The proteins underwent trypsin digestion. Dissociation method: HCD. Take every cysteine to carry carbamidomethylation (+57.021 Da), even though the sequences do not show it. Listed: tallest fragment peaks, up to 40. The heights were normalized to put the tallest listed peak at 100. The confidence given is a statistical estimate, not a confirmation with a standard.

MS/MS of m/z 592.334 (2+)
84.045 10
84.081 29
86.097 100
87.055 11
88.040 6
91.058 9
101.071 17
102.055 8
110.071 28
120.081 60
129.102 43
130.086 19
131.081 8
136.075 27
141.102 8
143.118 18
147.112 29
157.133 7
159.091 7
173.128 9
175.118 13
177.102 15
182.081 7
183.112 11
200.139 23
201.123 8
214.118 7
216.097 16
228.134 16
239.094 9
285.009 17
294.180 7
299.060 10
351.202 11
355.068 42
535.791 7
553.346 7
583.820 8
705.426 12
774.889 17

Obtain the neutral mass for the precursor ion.
1182.653 Da; that is (m/z − 1.00728) times 2.

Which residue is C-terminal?
It is lysine (K).

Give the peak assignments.
147.112 is y1; 294.180 is y2; 351.202 is y3; 705.426 is y6; 535.791 is y9^2; 228.134 is b2; 129.102 is y1-H2O; 130.086 is y1-NH3; 200.139 is a2; 583.820 is parent-NH3^2; 84.045 is immonium Q-NH3; 84.081 is immonium K-NH3; 86.097 is immonium L/I; 87.055 is immonium N; 101.071 is immonium Q; 110.071 is immonium H; 120.081 is immonium F

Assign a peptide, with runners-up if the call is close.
{"LNNHLLQGFK": "99%"}

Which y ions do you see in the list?
y1, y2, y3, y6 and y9.

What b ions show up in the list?
b2.

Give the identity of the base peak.
At m/z 86.097 the ion is immonium L/I, which denotes the immonium ion of leucine or isoleucine.